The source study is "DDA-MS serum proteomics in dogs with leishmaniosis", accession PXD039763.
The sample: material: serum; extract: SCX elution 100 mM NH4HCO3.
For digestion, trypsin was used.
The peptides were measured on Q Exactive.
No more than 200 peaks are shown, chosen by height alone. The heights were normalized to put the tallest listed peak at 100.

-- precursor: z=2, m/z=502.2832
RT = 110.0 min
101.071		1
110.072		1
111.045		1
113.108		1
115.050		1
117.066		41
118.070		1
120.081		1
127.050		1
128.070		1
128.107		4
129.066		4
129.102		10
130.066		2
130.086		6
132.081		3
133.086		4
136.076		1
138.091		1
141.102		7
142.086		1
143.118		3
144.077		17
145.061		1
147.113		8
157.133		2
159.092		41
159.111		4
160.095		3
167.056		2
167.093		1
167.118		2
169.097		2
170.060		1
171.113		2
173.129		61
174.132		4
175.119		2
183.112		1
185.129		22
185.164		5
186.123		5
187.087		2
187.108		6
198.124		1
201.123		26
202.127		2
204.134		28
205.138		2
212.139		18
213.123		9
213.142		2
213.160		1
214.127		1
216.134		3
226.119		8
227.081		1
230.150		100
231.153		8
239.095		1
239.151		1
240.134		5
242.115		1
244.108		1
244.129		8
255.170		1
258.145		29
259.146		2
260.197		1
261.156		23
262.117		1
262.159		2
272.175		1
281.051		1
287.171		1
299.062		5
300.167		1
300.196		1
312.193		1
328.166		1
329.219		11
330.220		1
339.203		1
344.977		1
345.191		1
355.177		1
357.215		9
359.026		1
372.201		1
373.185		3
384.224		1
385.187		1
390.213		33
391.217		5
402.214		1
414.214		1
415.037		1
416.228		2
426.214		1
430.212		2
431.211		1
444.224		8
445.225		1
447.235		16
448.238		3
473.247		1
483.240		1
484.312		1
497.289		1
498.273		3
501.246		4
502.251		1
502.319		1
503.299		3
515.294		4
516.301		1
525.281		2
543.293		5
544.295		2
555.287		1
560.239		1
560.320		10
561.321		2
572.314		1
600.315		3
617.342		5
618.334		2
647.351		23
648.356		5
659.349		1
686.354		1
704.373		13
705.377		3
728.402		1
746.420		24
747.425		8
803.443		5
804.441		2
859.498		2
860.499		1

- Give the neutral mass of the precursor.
  In daltons, 1002.552, from (m/z − 1.00728) × 2.

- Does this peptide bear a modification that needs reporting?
  Yes, as follows: carbamidomethylation on the N-terminus.

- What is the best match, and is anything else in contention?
  [+57.0215]-SLVSGLWGK [90%]

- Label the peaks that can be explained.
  {"117.066": "a1", "118.070": "a1 M+1", "129.102": "y1-H2O", "130.086": "y1-NH3", "143.118": "internal GL-CO", "145.061": "b1", "147.113": "y1", "159.092": "immonium W", "160.095": "immonium W M+1", "171.113": "internal GL", "185.164": "internal LV-CO", "186.123": "y2-H2O", "187.108": "y2-NH3", "204.134": "y2", "205.138": "y2 M+1", "213.160": "internal LV", "226.119": "internal VSG-H2O", "230.150": "a2", "231.153": "a2 M+1", "240.134": "b2-H2O", "244.108": "internal WG", "244.129": "internal VSG", "258.145": "b2", "259.146": "b2 M+1", "329.219": "a3", "330.220": "a3 M+1", "339.203": "b3-H2O", "357.215": "b3", "372.201": "y3-H2O", "373.185": "y3-NH3", "390.213": "y3", "391.217": "y3 M+1", "414.214": "internal GLWG", "444.224": "internal SGLW", "445.225": "internal SGLW M+1", "543.293": "y5-NH3", "544.295": "y5-NH3 M+1", "560.320": "y5", "561.321": "y5 M+1", "647.351": "y6", "648.356": "y6 M+1", "728.402": "y7-H2O", "746.420": "y7", "747.425": "y7 M+1", "859.498": "y8", "860.499": "y8 M+1"}

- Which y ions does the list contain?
  y1, y2, y3, y5, y6, y7 and y8.

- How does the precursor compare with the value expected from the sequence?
  Calculated m/z: 502.2822; error: +2.0 ppm.